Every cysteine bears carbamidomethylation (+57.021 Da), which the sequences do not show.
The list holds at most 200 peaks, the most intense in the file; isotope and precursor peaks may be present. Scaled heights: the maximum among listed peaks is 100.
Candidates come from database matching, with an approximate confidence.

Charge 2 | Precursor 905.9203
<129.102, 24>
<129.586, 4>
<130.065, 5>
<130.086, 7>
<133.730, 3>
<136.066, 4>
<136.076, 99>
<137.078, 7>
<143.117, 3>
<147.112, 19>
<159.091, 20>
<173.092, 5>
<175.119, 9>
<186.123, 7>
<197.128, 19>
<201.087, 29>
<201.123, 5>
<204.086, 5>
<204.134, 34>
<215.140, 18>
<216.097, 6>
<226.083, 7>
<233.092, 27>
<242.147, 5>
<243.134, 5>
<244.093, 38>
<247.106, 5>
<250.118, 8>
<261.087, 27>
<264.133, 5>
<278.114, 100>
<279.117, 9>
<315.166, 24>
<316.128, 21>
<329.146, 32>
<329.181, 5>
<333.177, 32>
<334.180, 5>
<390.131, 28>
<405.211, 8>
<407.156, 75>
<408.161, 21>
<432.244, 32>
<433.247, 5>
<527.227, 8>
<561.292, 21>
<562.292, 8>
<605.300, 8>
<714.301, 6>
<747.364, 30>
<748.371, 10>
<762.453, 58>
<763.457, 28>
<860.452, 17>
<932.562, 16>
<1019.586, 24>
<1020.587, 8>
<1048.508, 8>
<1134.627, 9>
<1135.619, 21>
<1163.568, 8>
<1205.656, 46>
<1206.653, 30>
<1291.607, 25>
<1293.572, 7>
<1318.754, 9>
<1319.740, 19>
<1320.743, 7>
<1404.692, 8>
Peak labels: 147.11 -> y1, 204.13 -> y2, 333.18 -> y3, 432.24 -> y4, 561.29 -> y5, 747.36 -> y6, 860.45 -> y7, 1048.51 -> y9, 1291.61 -> y11, 1404.69 -> y12, 278.11 -> b2, 407.16 -> b3, 129.10 -> y1-18, 130.09 -> y1-17, 186.12 -> y2-18, 315.17 -> y3-18, 261.09 -> b2-17, 390.13 -> b3-17, 250.12 -> a2, 215.14 -> int. EI-28, 216.10 -> int. NE-28, 226.08 -> int. NE-18, 243.13 -> int. EI, 244.09 -> int. NE, 316.13 -> int. WE, 136.08 -> imm. Y, 159.09 -> imm. W, 137.08 -> imm. Y 13C, 279.12 -> b2 13C, 334.18 -> y3 13C, 408.16 -> b3 13C, 433.25 -> y4 13C, 562.29 -> y5 13C, 748.37 -> y6 13C
Suggested sequence: YNEIENGMLWEVEGK
Estimated probability: 0.99
Modifications: none
Formula: C80H119N19O27S
Calculated mass: 1809.8244 Da
Matched intensity: 62%
Backbone bonds with an ion: 11 of 14
Precursor neutral mass: 1809.826 Da
Order not fixed by the main ion series: Y1-N2, E5-N6, G7-M8
Further peaks fit a co-eluting peptide: AEQYLADSGIPYTIIR, charge 2, m/z 905.47; its peaks: 175.12 -> y1, 201.09 -> b2, 329.15 -> b3, 762.45 -> y6, 932.56 -> y8, 1019.59 -> y9, 1205.66 -> y11

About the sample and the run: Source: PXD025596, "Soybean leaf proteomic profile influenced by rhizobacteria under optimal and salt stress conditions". Biological source: Glycine max. The sample: material: leaf; setting: growth chamber, vermiculite; time: 28 days after planting. The protease here was trypsin. Measurements were performed with Q Exactive HF as the instrument.